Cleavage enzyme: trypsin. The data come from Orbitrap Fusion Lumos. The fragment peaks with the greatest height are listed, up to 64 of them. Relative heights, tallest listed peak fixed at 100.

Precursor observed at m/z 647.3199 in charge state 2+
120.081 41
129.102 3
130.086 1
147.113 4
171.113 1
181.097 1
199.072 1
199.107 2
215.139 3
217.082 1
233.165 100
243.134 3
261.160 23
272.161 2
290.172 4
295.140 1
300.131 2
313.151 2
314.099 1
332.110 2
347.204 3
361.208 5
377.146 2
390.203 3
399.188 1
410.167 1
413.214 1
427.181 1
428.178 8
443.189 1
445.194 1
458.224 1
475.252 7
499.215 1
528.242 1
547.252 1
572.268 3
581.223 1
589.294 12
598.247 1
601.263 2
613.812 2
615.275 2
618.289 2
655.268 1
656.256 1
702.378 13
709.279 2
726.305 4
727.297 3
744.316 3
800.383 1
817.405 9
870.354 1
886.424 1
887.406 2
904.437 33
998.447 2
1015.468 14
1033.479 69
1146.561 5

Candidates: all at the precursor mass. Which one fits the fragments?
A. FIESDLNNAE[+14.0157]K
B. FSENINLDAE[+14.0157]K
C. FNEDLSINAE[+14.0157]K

It's A: FIESDLNNAE[+14.0157]K. Totals of matched b and y ions: 12 for A, 4 for B and 5 for C.

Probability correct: 0.90
Identified fragments: 120.081 (imm(F)) | 129.102 (y1-H2O) | 130.086 (y1-NH3) | 147.113 (y1) | 199.072 (int ES-H2O) | 215.139 (int IE-CO) | 217.082 (int ES) | 233.165 (a2) | 243.134 (int IE) | 261.160 (b2) | 272.161 (y2-H2O) | 290.172 (y2) | 300.131 (int NNA) | 314.099 (int ESD-H2O) | 332.110 (int ESD) | 361.208 (y3) | 390.203 (b3) | 413.214 (int LNNA) | 443.189 (int NNAE[+14.0157]) | 445.194 (int IESD) | 458.224 (y4-NH3) | 475.252 (y4) | 572.268 (y5-NH3) | 589.294 (y5) | 702.378 (y6) | 800.383 (y7-NH3) | 817.405 (y7) | 886.424 (y8-H2O) | 887.406 (y8-NH3) | 904.437 (y8) | 1015.468 (y9-H2O) | 1033.479 (y9) | 1146.561 (y10)